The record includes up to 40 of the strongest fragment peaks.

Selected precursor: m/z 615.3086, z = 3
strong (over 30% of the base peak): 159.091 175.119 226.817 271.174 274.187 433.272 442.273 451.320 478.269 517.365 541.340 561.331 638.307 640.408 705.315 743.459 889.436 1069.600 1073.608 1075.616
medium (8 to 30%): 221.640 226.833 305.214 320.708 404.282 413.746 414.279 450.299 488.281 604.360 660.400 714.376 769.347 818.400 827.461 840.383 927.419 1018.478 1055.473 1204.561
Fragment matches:
y1: 175.119
y5: 638.307
y6: 769.347
y7: 840.383
y8: 927.419
y10: 1055.473
b1: 433.272
b2: 561.331
b3: 660.400
intact tag: 305.214
Top hit: [TMTpro]-QQVEGASAMGQMFR
Match confidence: 99%
Modifications: a TMTpro tag on the N-terminus | Elemental formula: C71[13C]7H127N21[15N]2O24S2 | Calculated monoisotopic mass: 1842.9041 Da | Error: -0.1 ppm | Matched intensity: 22% | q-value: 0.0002 | Observed mass: 1842.904 Da | Order not shown by the fragments: G5-A6, G10-F13
Likely also present: [TMTpro]-HVVWEALSNDDVR (3+), giving y2 274.187, b2 541.340, b3 640.408, y6 705.315, y7 818.400, y8 889.436, y9 1018.478, y10 1204.561

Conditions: The protein sample was treated with trypsin for digestion. Acquisition instrument: Orbitrap Fusion Lumos.